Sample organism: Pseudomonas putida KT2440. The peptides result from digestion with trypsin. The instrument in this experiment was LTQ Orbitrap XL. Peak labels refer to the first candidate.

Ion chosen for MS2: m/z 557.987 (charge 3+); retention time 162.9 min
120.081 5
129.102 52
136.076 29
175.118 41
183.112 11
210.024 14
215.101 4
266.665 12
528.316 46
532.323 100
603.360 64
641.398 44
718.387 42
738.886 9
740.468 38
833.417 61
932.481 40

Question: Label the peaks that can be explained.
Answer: 175.118: y1 +R, 532.323: y4 +PFI, 266.665: y4^2+, 603.360: y5 +A, 718.387: y6 +D, 833.417: y7 +D, 932.481: y8 +V, 528.316: b5, 641.398: b6 +L, 740.468: b7 +V, 215.101: VD internal, 120.081: Imm-F

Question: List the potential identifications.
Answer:
* SKVNVLVVDDAPFIR (0.98)

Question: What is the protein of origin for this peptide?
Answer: Response regulator (PP_5324, Q88C59), residues 2 to 16.

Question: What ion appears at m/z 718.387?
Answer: Ion y6 is the peak at m/z 718.387: the last 6 residues (DAPFIR), charge 1+.

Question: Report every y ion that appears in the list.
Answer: y1, y4, y5, y6, y7 and y8.

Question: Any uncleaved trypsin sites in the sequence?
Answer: Uncut after K2; total 1.